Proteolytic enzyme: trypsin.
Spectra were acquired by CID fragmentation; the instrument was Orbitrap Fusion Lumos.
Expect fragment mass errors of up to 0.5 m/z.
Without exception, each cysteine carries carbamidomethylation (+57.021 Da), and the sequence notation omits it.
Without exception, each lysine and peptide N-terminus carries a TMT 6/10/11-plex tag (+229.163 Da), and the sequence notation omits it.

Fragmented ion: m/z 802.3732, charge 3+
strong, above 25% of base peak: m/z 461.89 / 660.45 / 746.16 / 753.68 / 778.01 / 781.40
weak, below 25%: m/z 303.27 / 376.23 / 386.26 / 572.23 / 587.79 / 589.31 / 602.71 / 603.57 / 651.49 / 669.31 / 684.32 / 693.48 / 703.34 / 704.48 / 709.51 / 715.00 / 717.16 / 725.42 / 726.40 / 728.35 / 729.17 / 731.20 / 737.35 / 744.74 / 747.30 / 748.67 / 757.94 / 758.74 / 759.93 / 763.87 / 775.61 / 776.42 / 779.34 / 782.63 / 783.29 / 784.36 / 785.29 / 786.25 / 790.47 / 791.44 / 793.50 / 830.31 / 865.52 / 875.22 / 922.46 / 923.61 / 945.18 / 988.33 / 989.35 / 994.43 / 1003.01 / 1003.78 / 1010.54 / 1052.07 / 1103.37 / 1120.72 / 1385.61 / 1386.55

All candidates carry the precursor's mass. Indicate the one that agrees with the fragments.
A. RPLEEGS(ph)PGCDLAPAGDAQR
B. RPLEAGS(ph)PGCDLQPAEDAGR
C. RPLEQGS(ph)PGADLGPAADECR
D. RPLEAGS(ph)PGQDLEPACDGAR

Answer: D

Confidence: 99%
Peaks accounted for: 303.27 -> y3+, 386.26 -> b1+, 461.89 -> b7-H3PO4++, 587.79 -> b9++, 602.71 -> b10-H3PO4++, 660.45 -> b11-H3PO4++, 684.32 -> y13-H2O++, 693.48 -> y13++, 709.51 -> b11++, 717.16 -> b12-H3PO4++, 725.42 -> b4+, 729.17 -> y7-NH3+, 746.16 -> y7+, 747.30 -> y7+ isotope, 779.34 -> b5-NH3+, 781.40 -> b13-H3PO4++, 830.31 -> b13++ or b14-H3PO4++, 865.52 -> b15-H3PO4++, 875.22 -> y8+, 922.46 -> b7-H3PO4+, 923.61 -> b7-H3PO4+ isotope, 988.33 -> y9+, 989.35 -> y9+ isotope, 994.43 -> b16++, 1003.01 -> b17-H3PO4++, 1010.54 -> y19++, 1052.07 -> b17++, 1103.37 -> y10+, 1385.61 -> y13+, 1386.55 -> y13+ isotope